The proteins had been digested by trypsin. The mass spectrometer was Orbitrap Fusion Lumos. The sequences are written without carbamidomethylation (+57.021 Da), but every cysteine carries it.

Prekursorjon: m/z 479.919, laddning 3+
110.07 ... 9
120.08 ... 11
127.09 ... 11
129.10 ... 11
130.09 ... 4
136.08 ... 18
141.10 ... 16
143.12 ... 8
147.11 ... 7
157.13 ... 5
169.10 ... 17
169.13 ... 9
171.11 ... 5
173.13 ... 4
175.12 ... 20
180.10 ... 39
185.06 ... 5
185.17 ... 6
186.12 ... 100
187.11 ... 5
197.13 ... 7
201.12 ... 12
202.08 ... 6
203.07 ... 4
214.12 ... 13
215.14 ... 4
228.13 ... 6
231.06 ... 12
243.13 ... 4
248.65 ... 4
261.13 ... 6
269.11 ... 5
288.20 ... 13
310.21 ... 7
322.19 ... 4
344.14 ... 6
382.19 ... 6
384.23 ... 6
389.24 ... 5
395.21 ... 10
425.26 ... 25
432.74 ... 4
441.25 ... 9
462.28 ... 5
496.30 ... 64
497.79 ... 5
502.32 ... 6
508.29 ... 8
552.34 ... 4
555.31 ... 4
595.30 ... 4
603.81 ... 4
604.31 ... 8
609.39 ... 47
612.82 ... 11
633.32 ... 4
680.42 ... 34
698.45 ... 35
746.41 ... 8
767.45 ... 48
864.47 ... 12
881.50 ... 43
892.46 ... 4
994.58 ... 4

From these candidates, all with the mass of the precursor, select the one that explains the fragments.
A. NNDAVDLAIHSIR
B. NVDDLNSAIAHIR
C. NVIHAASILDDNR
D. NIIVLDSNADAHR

Choose B, NVDDLNSAIAHIR.

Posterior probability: 99%
What each peak is: 175.12 [y_1], 288.20 [y_2], 425.26 [y_3], 496.30 [y_4], 248.65 [y_4^2], 609.39 [y_5], 680.42 [y_6], 767.45 [y_7], 384.23 [y_7^2], 881.50 [y_8], 441.25 [y_8^2], 994.58 [y_9], 497.79 [y_9^2], 555.31 [y_10^2], 612.82 [y_11^2], 214.12 [b_2], 864.47 [y_8-17], 432.74 [y_8-17^2], 603.81 [y_11-18^2], 604.31 [y_11-17^2], 186.12 [a_2], 202.08 [NS internal], 203.07 [DD-28 internal], 228.13 [LN internal], 231.06 [DD internal], 322.19 [IAH internal], 344.14 [DDL internal], 110.07 [immonium H]